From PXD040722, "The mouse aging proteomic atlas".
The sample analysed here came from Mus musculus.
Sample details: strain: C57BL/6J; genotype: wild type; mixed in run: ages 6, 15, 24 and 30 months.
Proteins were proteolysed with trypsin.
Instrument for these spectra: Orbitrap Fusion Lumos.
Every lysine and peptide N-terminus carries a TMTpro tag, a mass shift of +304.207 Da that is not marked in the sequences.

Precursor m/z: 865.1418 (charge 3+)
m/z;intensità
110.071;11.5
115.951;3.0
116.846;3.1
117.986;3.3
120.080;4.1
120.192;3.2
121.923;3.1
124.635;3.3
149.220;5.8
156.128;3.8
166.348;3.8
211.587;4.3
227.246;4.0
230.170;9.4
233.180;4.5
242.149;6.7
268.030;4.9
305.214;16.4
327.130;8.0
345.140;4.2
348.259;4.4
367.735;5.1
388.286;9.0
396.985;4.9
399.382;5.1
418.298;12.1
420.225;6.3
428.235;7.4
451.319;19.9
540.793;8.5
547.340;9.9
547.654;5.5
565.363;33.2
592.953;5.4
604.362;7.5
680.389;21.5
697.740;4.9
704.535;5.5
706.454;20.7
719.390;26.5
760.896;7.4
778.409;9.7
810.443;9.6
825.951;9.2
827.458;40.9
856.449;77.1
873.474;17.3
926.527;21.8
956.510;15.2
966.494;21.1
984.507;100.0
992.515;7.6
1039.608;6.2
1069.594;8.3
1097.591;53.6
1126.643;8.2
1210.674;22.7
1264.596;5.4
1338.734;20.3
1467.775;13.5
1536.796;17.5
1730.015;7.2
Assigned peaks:
  451.319 y(1) +K
  565.363 y(2) +N
  680.389 y(3) +D
  827.458 y(4) +F
  926.527 y(5) +V
  1039.608 y(6) +L
  1126.643 y(7) +S
  418.298 b(1) +L
  547.340 b(2) +E
  604.362 b(3) +G
  719.390 b(4) +D
  856.449 b(5) +H
  984.507 b(6) +Q
  1097.591 b(7) +L
  1210.674 b(8) +L
  1338.734 b(9) +Q
  1467.775 b(10) +E
  966.494 b(6)-H2O
  1536.796 b(11)-H2O
  956.510 a(6)
  1069.594 a(7)
  242.149 internal QL
  327.130 internal QES-H2O
  345.140 internal QES
  110.071 imm H
  120.080 imm F
  305.214 cleaved tag
Proposed sequence: LEGDHQLLQESLVFDNK
How sure: 99%
Lower-ranked matches: n/a
Mods: only the fixed ones
Chemical formula: C103[13C]14H187N25[15N]4O36
Calculated mass: 2592.4045 Da
Cleavages seen: 16 of 16
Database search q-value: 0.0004
Protein: Alpha-actinin-3 (Actn3, O88990)
Position in protein: 701-717
Organism: Mus musculus
Neutral mass: 2592.404 Da